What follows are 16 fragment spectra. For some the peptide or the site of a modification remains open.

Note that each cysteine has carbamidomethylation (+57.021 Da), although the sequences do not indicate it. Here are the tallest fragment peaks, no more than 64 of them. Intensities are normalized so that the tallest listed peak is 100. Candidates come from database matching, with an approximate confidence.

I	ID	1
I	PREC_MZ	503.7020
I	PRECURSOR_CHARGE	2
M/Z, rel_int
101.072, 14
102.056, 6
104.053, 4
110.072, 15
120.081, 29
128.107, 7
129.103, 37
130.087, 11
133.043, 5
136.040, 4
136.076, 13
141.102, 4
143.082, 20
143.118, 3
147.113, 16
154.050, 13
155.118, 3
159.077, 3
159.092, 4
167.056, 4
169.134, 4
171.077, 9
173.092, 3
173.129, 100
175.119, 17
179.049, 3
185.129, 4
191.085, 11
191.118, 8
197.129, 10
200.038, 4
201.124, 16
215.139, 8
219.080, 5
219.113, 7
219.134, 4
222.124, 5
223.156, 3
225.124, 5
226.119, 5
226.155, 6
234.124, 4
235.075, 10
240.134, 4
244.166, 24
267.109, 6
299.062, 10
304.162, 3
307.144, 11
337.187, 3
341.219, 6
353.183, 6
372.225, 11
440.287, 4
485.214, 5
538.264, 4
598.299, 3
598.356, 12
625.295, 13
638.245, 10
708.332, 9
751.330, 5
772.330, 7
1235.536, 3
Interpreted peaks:
175.12: y1
304.16: y2
538.26: y4
625.30: y5
772.33: y6
235.08: b2
708.33: y6-CH4SO
171.08: b2-CH4SO
102.06: E immonium
104.05: M immonium
136.08: Y immonium
Top candidate: SM(+15.99)M(+15.99)SAYER
Conf.: fairly high, 90%
Runners-up: none
Elemental formula: C39H63N11O16S2; Intensity explained: 15%; From protein: Protein SON (Son, Q9QX47); Measured neutral mass: 1005.389 Da

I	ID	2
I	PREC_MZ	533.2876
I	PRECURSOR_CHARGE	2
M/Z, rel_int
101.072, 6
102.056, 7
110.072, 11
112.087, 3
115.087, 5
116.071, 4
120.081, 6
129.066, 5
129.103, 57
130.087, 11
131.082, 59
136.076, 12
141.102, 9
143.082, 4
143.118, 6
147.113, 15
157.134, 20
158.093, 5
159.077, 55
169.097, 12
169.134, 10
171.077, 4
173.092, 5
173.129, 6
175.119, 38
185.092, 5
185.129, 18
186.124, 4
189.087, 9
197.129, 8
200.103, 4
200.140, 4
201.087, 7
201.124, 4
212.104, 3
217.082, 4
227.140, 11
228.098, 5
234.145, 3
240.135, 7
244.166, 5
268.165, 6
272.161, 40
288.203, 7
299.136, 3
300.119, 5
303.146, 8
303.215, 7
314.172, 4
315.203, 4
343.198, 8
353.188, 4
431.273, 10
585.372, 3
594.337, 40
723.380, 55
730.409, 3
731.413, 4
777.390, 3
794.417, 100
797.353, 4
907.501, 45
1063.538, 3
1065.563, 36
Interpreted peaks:
175.12: y1
303.22: y2
431.27: y3
594.34: y4
723.38: y5
794.42: y6
907.50: y7
159.08: b2
272.16: b3
343.20: b4
158.09: y1-NH3
353.19: y5-H2O²⁺
777.39: y6-NH3
131.08: a2
244.17: a3
315.20: a4
1065.56: precursor
157.13: int(AL-CO)
173.09: int(AE-CO)
185.13: int(AL)
201.09: int(AE)
314.17: int(LAE)
101.07: Q immonium
102.06: E immonium
112.09: R-NH3 immonium
136.08: Y immonium
Top candidate: SALAEYQKR
Conf.: high, 99%
Runners-up: none
Elemental formula: C46H76N14O15; Intensity explained: 68%; From protein: Active regulator of SIRT1 (Rps19bp1, Q8C6B9); Residues: 60-68; Measured neutral mass: 1064.561 Da

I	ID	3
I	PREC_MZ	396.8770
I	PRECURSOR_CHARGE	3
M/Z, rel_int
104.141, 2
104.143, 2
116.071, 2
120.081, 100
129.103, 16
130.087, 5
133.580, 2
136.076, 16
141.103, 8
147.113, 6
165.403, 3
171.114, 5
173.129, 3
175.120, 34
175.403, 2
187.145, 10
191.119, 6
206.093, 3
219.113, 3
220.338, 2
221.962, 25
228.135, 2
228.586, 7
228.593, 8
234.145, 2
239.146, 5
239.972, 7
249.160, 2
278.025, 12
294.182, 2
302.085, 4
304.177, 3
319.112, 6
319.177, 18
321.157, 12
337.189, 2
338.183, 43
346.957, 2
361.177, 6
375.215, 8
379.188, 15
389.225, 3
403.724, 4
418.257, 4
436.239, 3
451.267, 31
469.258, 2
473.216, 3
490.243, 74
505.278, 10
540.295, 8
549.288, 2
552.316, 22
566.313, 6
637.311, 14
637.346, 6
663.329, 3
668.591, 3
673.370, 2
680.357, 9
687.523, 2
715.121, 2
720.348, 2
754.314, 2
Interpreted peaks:
175.12: y1
338.18: y2
451.27: y3
552.32: y4
304.18: b2
375.22: b3
490.24: b4
637.31: b5
321.16: y2-NH3
473.22: b4-NH3
720.35: b6-H2O
191.12: int(FA-CO)
219.11: int(FA)
120.08: F immonium
136.08: Y immonium
Top candidate: RFADFTIYR
Conf.: high, 99%
Runners-up: none
Elemental formula: C56H81N15O14; Intensity explained: 58%; From protein: Protein AATF (Aatf, Q9JKX4); Residues: 321-329; Measured neutral mass: 1187.609 Da

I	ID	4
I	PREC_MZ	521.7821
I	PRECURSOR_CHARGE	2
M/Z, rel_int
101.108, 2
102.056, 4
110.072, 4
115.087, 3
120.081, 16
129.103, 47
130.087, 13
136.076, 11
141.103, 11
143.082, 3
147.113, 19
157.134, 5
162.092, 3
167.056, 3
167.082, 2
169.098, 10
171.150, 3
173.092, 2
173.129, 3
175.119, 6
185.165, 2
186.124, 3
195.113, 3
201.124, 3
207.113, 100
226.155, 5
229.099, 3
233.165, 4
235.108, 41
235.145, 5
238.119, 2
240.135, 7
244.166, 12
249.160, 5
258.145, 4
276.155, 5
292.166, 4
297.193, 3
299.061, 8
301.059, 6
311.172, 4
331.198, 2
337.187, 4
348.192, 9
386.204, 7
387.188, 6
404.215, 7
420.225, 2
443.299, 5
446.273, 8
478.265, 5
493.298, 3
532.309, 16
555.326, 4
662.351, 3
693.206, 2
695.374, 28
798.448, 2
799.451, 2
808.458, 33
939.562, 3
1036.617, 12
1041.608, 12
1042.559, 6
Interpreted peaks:
147.11: y1
276.16: y2
404.22: y3
532.31: y4
695.37: y5
808.46: y6
478.27: y7²⁺
235.11: b2
348.19: b3
129.10: y1-H2O
130.09: y1-NH3
258.15: y2-H2O
386.20: y3-H2O
387.19: y3-NH3
311.17: b5-H2O²⁺
207.11: a2
1042.56: precursor
292.17: int(YK)
420.23: int(YKQ)
101.11: K immonium
102.06: E immonium
120.08: F immonium
136.08: Y immonium
Top candidate: SFLYKQEK
Conf.: high, 99%
Runners-up: none
Elemental formula: C49H75N11O14; Intensity explained: 67%; From protein: FLYWCH-type zinc finger-containing protein 1 (Flywch1, Q8CI03); Residues: 106-113; Measured neutral mass: 1041.550 Da

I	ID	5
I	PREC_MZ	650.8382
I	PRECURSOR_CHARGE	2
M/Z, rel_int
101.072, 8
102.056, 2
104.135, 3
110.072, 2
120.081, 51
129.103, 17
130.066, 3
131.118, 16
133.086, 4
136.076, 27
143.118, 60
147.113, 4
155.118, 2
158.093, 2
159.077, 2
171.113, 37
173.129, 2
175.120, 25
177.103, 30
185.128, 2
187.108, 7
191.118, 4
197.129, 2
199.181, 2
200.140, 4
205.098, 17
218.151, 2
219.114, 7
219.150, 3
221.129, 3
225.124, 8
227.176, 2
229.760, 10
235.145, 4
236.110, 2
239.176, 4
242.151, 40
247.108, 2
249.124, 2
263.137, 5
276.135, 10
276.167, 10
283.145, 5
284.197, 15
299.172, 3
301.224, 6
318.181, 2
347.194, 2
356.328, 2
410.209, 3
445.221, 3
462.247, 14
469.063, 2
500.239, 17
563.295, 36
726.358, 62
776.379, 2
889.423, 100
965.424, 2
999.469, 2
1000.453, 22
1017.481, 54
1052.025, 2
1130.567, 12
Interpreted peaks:
175.12: y1
276.17: y2
462.25: y3
563.30: y4
726.36: y5
889.42: y6
1017.48: y7
1130.57: y8
171.11: b2
284.20: b3
158.09: y1-NH3
999.47: y7-H2O
1000.45: y7-NH3
500.24: y7-H2O²⁺
143.12: a2
199.18: int(LL-CO)
227.18: int(LL)
242.15: int(LQ)
101.07: Q immonium
136.08: Y immonium
Top candidate: GLLQYYTWTR
Conf.: high, 99%
Runners-up: none
Elemental formula: C62H89N15O16; Intensity explained: 67%; From protein: TATA box-binding protein-associated factor RNA polymerase I subunit A (Taf1a, P97357); Residues: 185-194; Measured neutral mass: 1299.662 Da

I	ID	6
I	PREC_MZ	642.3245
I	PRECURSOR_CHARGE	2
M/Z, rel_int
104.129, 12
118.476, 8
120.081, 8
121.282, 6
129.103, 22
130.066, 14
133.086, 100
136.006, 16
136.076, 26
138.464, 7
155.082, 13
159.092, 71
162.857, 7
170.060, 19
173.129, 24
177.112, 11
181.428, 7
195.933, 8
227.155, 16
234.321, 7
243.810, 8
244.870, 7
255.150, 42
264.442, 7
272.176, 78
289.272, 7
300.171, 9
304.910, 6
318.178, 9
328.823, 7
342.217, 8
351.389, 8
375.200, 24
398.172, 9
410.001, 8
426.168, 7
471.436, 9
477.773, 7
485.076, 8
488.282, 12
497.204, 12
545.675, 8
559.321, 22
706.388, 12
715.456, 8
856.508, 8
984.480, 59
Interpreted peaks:
318.18: y3
375.20: y4
488.28: y5
559.32: y6
706.39: y7
984.48: y9
300.17: b2
129.10: y1-H2O
272.18: a2
426.17: int(DYF)
497.20: int(DYFA)
120.08: F immonium
136.08: Y immonium
159.09: W immonium
Top candidate: WLDYFALGGNK
Conf.: high, 99%
Runners-up: none
Elemental formula: C62H86N14O16; Intensity explained: 46%; From protein: Borealin (Cdca8, Q8BHX3); Residues: 70-80; Measured neutral mass: 1282.634 Da

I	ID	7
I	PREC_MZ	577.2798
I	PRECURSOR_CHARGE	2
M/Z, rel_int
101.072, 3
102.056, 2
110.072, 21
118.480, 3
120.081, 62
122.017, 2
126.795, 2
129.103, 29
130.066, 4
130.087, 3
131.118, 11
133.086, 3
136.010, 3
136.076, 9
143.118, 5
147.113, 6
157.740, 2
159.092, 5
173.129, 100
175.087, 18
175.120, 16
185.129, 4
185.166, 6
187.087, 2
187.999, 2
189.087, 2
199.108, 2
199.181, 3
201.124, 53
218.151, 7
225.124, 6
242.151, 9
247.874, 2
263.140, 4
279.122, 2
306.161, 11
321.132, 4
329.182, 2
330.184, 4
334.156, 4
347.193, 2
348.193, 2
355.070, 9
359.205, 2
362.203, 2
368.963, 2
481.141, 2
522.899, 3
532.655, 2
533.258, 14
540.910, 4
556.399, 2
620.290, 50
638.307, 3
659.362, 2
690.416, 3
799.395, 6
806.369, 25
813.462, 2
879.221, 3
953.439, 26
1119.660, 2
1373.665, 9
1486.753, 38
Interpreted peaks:
147.11: y1
218.15: y2
347.19: y3
533.26: y5
620.29: y6
806.37: y7
953.44: y8
201.12: b2
348.19: b3
129.10: y1-H2O
130.09: y1-NH3
329.18: y3-H2O
330.18: b3-H2O
173.13: a2
306.16: int(FW-CO)
334.16: int(FW)
102.06: E immonium
120.08: F immonium
159.09: W immonium
Top candidate: SLFWSGEEAK
Conf.: high, 99%
Runners-up: none
Elemental formula: C53H76N12O17; Intensity explained: 62%; From protein: G-protein coupled receptor-associated sorting protein 1 (Gprasp1, Q5U4C1); Residues: 305-314; Measured neutral mass: 1152.545 Da

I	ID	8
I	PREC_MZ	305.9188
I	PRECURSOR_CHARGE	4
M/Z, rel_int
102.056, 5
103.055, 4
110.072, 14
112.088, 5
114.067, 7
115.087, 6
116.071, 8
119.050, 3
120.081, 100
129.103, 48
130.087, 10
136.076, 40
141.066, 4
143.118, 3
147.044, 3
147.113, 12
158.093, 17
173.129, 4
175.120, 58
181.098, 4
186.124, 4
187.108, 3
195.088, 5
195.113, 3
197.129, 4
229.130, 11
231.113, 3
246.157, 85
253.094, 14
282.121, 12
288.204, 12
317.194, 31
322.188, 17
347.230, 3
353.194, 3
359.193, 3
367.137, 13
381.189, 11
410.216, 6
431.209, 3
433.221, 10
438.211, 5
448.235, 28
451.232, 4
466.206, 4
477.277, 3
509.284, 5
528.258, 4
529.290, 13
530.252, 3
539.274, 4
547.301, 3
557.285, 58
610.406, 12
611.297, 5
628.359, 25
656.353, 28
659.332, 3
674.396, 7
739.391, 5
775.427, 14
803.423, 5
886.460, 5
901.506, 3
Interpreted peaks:
175.12: y1
246.16: y2
317.19: y3
557.29: b5
656.35: b6
803.42: b7
158.09: y1-NH3
229.13: y2-NH3
547.30: y5-H2O
539.27: b5-H2O
886.46: b8-H2O
529.29: a5
628.36: a6
775.43: a7
186.12: int(KG)
282.12: int(GSH)
381.19: int(GSHV)
410.22: int(KGSH)
110.07: H immonium
112.09: R-NH3 immonium
120.08: F immonium
Top candidate: FKGSHVFTAAR
Conf.: high, 98%
Runners-up: none
Elemental formula: C56H85N17O14; Intensity explained: 59%; From protein: Lupus La protein homolog (Ssb, P32067); Residues: 339-349; Measured neutral mass: 1219.646 Da

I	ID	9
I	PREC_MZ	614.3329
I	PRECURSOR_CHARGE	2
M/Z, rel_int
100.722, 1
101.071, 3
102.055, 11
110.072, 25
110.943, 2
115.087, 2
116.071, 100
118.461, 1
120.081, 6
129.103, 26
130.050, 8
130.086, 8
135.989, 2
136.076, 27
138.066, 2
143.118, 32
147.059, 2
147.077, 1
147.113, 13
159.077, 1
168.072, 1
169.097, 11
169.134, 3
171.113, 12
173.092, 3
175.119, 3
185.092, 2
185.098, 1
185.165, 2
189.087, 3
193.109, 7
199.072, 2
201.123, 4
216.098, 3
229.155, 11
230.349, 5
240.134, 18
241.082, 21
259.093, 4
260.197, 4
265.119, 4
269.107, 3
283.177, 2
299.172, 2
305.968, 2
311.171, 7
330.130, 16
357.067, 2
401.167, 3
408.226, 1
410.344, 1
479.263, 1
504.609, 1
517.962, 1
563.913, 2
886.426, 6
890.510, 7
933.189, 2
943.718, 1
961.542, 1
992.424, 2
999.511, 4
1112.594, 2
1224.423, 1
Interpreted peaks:
116.07: y1
229.16: y2
171.11: b2
299.17: b3
886.43: b8
999.51: b9
1112.59: b10
143.12: a2
101.07: Q immonium
102.06: E immonium
Top candidate: AVQSNEKEILP
Conf.: high, 99%
Runners-up: none
Elemental formula: C53H90N14O19; Intensity explained: 39%; From protein: Zinc finger BED domain-containing protein 6 (Zbed6, D2EAC2); Residues: 970-980; Measured neutral mass: 1226.651 Da

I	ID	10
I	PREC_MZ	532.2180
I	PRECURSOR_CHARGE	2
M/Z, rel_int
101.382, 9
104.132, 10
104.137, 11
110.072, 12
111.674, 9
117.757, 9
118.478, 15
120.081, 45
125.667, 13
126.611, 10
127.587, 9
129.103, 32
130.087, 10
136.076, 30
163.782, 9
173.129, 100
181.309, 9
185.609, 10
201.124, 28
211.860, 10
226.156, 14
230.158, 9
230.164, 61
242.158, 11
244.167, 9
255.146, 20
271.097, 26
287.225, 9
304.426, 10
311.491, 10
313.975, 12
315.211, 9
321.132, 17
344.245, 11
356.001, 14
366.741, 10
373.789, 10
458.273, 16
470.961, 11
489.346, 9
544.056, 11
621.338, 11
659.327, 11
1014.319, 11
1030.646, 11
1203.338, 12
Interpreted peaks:
201.12: b2
173.13: a2
110.07: H immonium
Top candidate: TVHDECM(+15.99)R
Conf.: low, 60%
Runners-up: none
Measured neutral mass: 1062.421 Da

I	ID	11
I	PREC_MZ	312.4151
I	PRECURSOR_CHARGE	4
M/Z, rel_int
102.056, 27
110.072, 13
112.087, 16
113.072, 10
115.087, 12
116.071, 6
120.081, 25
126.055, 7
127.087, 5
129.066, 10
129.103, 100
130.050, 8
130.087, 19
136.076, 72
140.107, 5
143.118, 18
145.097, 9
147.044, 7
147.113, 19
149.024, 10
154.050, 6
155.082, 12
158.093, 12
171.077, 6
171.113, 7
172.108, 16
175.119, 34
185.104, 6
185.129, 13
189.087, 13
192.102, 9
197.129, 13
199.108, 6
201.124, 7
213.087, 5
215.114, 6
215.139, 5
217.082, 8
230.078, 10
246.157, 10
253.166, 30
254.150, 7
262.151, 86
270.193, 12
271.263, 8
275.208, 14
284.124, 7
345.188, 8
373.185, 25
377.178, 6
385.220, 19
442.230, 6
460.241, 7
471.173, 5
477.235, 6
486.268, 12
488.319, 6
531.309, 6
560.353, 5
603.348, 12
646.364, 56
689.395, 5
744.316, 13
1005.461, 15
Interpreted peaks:
175.12: y1
262.15: y2
377.18: y3
646.36: y5
1005.46: y8
158.09: y1-NH3
385.22: int(DLR)
102.06: E immonium
112.09: R-NH3 immonium
Top candidate: LKDEDLRDSR
Conf.: high, 99%
Runners-up: none
Elemental formula: C50H87N17O20; Intensity explained: 28%; From protein: U3 small nucleolar RNA-associated protein NOL7 (Nol7, Q9D7Z3); Residues: 172-181; Measured neutral mass: 1245.631 Da

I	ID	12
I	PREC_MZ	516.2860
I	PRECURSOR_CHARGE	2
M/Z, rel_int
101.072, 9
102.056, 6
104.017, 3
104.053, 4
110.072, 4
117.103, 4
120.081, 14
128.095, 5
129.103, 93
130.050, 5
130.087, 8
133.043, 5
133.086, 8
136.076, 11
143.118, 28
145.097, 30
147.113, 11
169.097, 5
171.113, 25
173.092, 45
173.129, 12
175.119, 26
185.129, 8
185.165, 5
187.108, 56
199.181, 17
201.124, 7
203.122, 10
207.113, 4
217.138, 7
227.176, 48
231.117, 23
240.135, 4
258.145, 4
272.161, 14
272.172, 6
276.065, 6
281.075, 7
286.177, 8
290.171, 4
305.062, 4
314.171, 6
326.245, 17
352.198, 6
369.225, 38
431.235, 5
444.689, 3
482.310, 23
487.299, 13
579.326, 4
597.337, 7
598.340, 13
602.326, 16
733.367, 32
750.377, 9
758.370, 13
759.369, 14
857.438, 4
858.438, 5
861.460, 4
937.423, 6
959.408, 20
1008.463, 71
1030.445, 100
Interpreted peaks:
175.12: y1
487.30: y4
602.33: y5
733.37: y6
861.46: y7
431.24: y7²⁺
171.11: b2
207.11: b4-NH3²⁺
143.12: a2
101.07: Q immonium
104.05: M immonium
Top candidate: GLKMDLAQR
Conf.: high, 99%
Runners-up: none
Elemental formula: C43H78N14O13S; Intensity explained: 16%; Measured neutral mass: 1030.557 Da

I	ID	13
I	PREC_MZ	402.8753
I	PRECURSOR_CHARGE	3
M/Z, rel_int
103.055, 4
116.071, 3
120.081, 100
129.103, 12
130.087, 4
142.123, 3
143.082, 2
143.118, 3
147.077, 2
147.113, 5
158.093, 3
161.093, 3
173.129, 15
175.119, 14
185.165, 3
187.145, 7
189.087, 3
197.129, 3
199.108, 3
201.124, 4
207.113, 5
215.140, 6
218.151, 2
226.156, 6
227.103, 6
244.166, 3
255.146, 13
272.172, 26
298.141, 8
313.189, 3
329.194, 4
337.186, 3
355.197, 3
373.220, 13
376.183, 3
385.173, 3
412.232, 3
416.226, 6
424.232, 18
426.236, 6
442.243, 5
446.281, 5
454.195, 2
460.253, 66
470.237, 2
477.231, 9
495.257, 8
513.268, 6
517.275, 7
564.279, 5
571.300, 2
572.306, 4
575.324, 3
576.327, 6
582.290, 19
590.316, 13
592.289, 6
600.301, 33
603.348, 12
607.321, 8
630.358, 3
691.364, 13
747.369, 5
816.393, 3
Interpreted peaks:
175.12: y1
272.17: y2
373.22: y3
460.25: y4
607.32: y5
226.16: b2
355.20: b3
426.24: b4
513.27: b5
600.30: b6
747.37: b7
158.09: y1-NH3
255.15: y2-NH3
442.24: y4-H2O
337.19: b3-H2O
495.26: b5-H2O
582.29: b6-H2O
816.39: b8-H2O
572.31: a6
161.09: int(ST-CO)
189.09: int(ST)
199.11: int(TP)
227.10: int(PE)
298.14: int(PEA)
385.17: int(PEAS)
120.08: F immonium
Top candidate: KPEASSFSTPR
Conf.: high, 99%
Runners-up: none
Elemental formula: C52H83N15O18; Intensity explained: 63%; From protein: Ribosomal L1 domain-containing protein 1 (Rsl1d1, Q8BVY0); Residues: 421-431; Measured neutral mass: 1205.604 Da

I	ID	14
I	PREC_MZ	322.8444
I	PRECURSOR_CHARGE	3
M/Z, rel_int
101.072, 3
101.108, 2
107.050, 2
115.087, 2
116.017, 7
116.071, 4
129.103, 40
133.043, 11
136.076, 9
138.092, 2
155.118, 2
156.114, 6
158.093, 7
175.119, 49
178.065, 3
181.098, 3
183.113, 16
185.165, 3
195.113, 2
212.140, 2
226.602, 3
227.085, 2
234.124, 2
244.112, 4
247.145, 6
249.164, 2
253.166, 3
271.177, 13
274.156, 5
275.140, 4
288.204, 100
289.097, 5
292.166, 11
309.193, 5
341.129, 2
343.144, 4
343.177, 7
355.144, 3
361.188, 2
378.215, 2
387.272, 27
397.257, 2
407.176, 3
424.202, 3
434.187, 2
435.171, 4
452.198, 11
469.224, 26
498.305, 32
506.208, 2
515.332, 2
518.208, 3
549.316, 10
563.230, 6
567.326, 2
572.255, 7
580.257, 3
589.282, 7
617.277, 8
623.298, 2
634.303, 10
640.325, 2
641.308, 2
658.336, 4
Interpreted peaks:
175.12: y1
288.20: y2
387.27: y3
515.33: y4
292.17: b2
452.20: b3
226.60: b3²⁺
580.26: b4
158.09: y1-NH3
271.18: y2-NH3
498.31: y4-NH3
658.34: y5-NH3
274.16: b2-H2O
275.14: b2-NH3
434.19: b3-H2O
435.17: b3-NH3
563.23: b4-NH3
101.11: a1
424.20: a3
289.10: int(CQ)
101.07: Q immonium
133.04: C(cam) immonium
136.08: Y immonium
Top candidate: KYCQVIR
Conf.: high, 99%
Runners-up: none
Elemental formula: C42H71N13O11S; Intensity explained: 58%; From protein: Large ribosomal subunit protein uL3 (Rpl3, P27659); Residues: 155-161; Measured neutral mass: 965.511 Da

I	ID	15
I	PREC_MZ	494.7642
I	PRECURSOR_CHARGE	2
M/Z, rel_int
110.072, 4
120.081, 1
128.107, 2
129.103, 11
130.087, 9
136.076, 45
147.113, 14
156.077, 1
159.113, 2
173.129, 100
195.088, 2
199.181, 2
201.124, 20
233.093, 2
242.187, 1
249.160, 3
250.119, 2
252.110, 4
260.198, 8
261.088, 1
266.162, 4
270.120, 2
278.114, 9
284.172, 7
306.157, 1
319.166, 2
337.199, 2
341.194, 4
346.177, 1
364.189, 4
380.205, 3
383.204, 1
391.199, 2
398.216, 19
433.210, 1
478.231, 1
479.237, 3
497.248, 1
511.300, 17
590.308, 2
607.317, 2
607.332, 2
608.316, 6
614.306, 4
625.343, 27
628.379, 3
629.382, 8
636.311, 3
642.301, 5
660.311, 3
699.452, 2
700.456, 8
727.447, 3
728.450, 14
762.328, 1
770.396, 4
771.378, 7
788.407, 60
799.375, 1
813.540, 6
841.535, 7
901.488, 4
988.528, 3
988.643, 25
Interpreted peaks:
147.11: y1
284.17: y2
341.19: y3
398.22: y4
511.30: y5
625.34: y6
788.41: y7
901.49: y8
201.12: b2
364.19: b3
478.23: b4
129.10: y1-H2O
130.09: y1-NH3
266.16: y2-H2O
380.21: y4-H2O
608.32: y6-NH3
771.38: y7-NH3
346.18: b3-H2O
173.13: a2
988.53: precursor
195.09: int(GH)
250.12: int(YN-CO)
252.11: int(GGH)
278.11: int(YN)
391.20: int(LYN)
110.07: H immonium
136.08: Y immonium
Top candidate: SLYNLGGHK
Conf.: high, 99%
Runners-up: none
Elemental formula: C44H69N13O13; Intensity explained: 73%; From protein: Keratin, type II cytoskeletal 4 (Krt4, P07744); Residues: 51-59; Measured neutral mass: 987.514 Da

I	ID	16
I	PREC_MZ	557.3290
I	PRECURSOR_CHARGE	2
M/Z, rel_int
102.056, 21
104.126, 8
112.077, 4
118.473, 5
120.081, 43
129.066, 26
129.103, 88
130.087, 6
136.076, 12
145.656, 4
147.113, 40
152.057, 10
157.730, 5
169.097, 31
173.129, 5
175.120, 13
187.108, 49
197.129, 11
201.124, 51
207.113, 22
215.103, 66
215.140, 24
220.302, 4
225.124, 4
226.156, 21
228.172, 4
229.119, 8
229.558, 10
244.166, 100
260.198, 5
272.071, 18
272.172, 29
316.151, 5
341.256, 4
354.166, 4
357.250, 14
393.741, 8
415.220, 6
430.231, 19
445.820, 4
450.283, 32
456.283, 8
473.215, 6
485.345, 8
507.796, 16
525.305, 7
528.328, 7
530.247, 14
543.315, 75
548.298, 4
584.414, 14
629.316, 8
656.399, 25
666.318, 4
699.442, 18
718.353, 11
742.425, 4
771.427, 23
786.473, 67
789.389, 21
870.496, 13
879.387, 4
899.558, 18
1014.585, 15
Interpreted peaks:
147.11: y1
244.17: y2
357.25: y3
485.35: y4
584.41: y5
699.44: y6
786.47: y7
393.74: y7²⁺
899.56: y8
450.28: y8²⁺
1014.59: y9
507.80: y9²⁺
215.10: b2
415.22: b4
530.25: b5
629.32: b6
870.50: b8
129.10: y1-H2O
130.09: y1-NH3
226.16: y2-H2O
187.11: a2
173.13: int(IS-CO)
201.12: int(IS)
228.17: int(VK)
229.12: int(DI)
316.15: int(DIS)
341.26: int(VKI)
430.23: int(SDVK)
456.28: int(DVKI)
Top candidate: VDISDVKIPK
Conf.: high, 99%
Runners-up: none
Elemental formula: C50H88N12O16; Intensity explained: 59%; From protein: Large ribosomal subunit protein eL6 (Rpl6, P47911); Residues: 209-218; Measured neutral mass: 1112.643 Da

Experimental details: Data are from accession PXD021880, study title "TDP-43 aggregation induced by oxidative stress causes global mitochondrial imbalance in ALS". organism=Mus musculus. The digesting enzyme was trypsin. Note that the instrument was Q Exactive HF. Multiply charged fragments may be listed at their singly charged m/z, since the data were charge-deconvoluted.